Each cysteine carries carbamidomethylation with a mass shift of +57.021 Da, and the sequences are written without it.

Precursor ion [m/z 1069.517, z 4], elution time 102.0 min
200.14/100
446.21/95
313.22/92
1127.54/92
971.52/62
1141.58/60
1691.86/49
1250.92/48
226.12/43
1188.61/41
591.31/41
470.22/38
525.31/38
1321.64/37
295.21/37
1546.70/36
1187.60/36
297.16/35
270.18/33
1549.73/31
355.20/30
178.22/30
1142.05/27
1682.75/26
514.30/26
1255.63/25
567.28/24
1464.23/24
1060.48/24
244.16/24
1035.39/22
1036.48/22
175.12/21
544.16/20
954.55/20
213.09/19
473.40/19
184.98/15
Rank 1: AKIPDPSAVKPEDWDESEPAQIEDSSVVKPAGWLDDEPK - low
Precursor neutral mass: 4274.039 Da
Annotated peaks:
m/z 200.14: b2
m/z 226.12: internal PAG
m/z 244.16: y2
m/z 295.21: b3-H2O
m/z 297.16: internal PAQ
m/z 313.22: b3
m/z 355.20: b7++
m/z 470.22: y4-H2O
m/z 525.31: b5
m/z 567.28: internal PDPSAV
m/z 1127.54: y10
m/z 1250.92: y34+++
m/z 1255.63: y11
m/z 1321.64: y36+++

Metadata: Organism of origin: Homo sapiens. Protein digestion was performed with trypsin. The data come from Orbitrap Fusion Lumos.